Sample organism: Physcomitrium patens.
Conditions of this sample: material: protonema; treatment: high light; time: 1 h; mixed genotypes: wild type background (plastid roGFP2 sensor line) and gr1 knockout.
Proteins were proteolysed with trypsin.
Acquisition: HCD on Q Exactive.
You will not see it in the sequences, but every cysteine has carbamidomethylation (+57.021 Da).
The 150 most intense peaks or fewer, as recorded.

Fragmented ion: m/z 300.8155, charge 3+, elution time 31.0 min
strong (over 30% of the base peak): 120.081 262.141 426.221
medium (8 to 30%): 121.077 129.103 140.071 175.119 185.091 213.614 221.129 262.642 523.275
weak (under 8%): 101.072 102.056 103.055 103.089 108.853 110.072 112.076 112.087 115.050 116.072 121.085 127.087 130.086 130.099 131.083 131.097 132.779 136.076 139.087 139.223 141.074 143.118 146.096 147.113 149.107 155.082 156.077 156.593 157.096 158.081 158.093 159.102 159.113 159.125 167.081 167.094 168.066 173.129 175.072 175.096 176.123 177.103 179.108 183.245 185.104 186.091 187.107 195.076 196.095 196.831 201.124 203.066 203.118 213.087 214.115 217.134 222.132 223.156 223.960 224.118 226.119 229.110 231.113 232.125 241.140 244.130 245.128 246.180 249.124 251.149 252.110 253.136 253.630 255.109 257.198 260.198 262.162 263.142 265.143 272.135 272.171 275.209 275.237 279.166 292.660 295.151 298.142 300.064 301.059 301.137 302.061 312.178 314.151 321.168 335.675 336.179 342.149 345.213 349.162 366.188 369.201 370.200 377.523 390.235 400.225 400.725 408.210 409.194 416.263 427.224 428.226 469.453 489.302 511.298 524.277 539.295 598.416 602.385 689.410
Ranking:
  ETFPGGHR 99%
Modified residues: none | Formula: C39H57N13O12 | Calculated mass: 899.4250 Da | Precursor mass error: -0.3 ppm | Matched intensity: 67% | Cleavages seen: 6 of 7 | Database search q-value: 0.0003 | Order not fixed by the main ion series: E1-T2
Assigned peaks: F immonium = 120.081, y5++ = 262.141, y4 = 426.221, y5++ isotope = 262.642, y1 = 175.119, y5 = 523.275, y4++ = 213.614, internal TF-CO = 221.129, y4 isotope = 427.224, y3 = 369.201, H immonium = 110.072, F immonium isotope = 121.085, a1 = 102.056, internal PG = 155.082, y2++ = 156.593, y6++ = 335.675, b2-H2O = 213.087, y5 isotope = 524.277, internal PG-CO = 127.087, y5+++ = 175.096, y5++ 2nd isotope = 263.142, y4-NH3 = 409.194, y3++ = 185.104, internal FP-CO = 217.134, internal PGGH = 349.162, y6+++ = 224.118, internal GGH = 252.110, y4-H2O = 408.210, y3 isotope = 370.200, y1-NH3 = 158.093, R-NH3 immonium = 112.087, y2 = 312.178, y6++ isotope = 336.179, internal GG = 115.050, internal TF-H2O = 231.113, y1 isotope = 176.123, internal TF = 249.124, y4 2nd isotope = 428.226, internal TF-CO isotope = 222.132, internal FP = 245.128, y4++ isotope = 214.115, y2-NH3 = 295.151, y5-NH3++ = 253.630, y2++ isotope = 157.096